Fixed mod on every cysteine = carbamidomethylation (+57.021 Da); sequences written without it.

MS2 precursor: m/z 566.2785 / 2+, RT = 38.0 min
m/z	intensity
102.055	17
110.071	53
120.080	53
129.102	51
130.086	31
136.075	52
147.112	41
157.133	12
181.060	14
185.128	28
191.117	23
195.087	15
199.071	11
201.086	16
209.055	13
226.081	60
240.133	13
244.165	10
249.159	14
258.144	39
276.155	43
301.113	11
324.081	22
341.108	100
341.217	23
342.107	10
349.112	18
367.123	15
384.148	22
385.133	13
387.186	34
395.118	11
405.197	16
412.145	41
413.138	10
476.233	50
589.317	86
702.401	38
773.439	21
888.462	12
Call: ENDAILAEEK
Confidence: 0.99
Also possible: none found
Modifications: none; Monoisotopic mass: 1130.5455 Da; Error: -2.7 ppm; Explained intensity: 64%; Cleavages seen: 8 of 9; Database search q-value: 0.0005; Protein match: Adenosine kinase (DASC09_050630, A0AAV5QUC2); Precursor neutral mass: 1130.542 Da
Labelled peaks: y1 +K (147.11), y2 +E (276.16), y3 +E (405.20), y4 +A (476.23), y5 +L (589.32), y6 +I (702.40), y7 +A (773.44), y8 +D (888.46), y1-H2O (129.10), y1-NH3 (130.09), y2-H2O (258.14), y3-H2O (387.19), b2-H2O (226.08), b3-H2O (341.11), b4-H2O (412.15), a1 (102.06), AI-CO internal (157.13), AI internal (185.13), AE internal (201.09), NDA internal (301.11)

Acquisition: Proteolysis was carried out with trypsin. Instrument: Q Exactive; fragmentation: HCD.